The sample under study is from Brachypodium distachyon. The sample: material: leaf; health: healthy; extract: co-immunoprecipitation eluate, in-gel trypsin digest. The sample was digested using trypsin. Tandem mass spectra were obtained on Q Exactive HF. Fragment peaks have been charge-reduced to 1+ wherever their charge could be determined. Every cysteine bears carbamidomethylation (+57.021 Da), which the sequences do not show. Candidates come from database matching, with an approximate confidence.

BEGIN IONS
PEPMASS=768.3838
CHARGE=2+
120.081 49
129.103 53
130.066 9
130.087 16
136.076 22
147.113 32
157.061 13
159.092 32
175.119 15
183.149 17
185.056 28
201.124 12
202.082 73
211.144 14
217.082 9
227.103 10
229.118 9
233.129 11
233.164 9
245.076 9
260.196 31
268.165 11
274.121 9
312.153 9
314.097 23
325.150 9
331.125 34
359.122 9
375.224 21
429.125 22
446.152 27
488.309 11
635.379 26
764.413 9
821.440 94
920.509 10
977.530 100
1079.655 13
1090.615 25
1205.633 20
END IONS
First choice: SNEDLGVGEFLDLK
Estimated confidence: very strong, 99%
Not ruled out: n/a
Modified residues: none
Elemental formula: C67H106N16O25
Theoretical neutral mass: 1534.7515 Da
Error: +1.0 ppm
Explained intensity: 79%
Cleavages seen: 12 of 13
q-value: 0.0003
Protein: 4-alpha-glucanotransferase (LOC100845971, I1GRF8)
Residues: 266-279
Protein's organism: Brachypodium distachyon
Observed mass: 1534.753 Da
Stretches of unproven order: S1-N2
Interpreted peaks: y9 (977.53), y7 (821.44), b2 (202.08), y1-H2O (129.10), immonium F (120.08), b3 (331.13), y1 (147.11), y2 (260.20), b2-NH3 (185.06), b4 (446.15), y5 (635.38), y10 (1090.62), b3-NH3 (314.10), b4-NH3 (429.13), y3 (375.22), y11 (1205.63), y1-NH3 (130.09), DL-CO internal (201.12), y4 (488.31), y8 (920.51), ED internal (245.08), NED internal (359.12), DL internal (229.12), ED-CO internal (217.08), y6 (764.41)